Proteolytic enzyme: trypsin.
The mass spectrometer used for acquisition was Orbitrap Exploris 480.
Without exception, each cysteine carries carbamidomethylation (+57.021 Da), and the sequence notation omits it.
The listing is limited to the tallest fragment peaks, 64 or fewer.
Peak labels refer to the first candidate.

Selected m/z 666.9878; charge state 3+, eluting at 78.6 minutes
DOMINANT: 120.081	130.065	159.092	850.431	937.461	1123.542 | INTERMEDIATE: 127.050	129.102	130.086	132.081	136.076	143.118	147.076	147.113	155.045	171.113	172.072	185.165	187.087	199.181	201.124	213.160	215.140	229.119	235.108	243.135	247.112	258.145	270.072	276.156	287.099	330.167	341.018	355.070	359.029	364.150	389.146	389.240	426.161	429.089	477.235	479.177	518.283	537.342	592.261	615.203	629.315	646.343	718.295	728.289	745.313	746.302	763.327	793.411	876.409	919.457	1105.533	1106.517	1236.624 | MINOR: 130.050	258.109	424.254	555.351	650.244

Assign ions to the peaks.
mz,ion
147.113,y1 +K
276.156,y2 +E
389.240,y3 +L
518.283,y4 +E
646.343,y5 +Q
793.411,y6 +F
850.431,y7 +G
937.461,y8 +S
1123.542,y9 +W
1236.624,y10 +I
172.072,b2 +GN
287.099,b3 +D
650.244,b6 +FTD
763.327,b7 +L
876.409,b8 +I
129.102,y1-H2O
130.086,y1-NH3
258.145,y2-H2O
629.315,y5-NH3
919.457,y8-H2O
1105.533,y9-H2O
1106.517,y9-NH3
155.045,b2-NH3
270.072,b3-NH3
745.313,b7-H2O
746.302,b7-NH3
201.124,DL-CO internal
215.140,EL-CO internal
229.119,DL internal
243.135,EL internal
258.109,QE internal
330.167,TDL internal
364.150,DFT internal
477.235,FTDL internal
479.177,DFTD internal
120.081,F immonium
159.092,W immonium

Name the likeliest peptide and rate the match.
- GNDFTDLIWSGFQELEK	high, 99%

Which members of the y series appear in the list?
y1, y2, y3, y4, y5, y6, y7, y8, y9 and y10.

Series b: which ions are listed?
b2, b3, b6, b7 and b8.

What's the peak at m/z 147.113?
What appears at m/z 147.113 is y1, namely the last residue (K), charge 1+.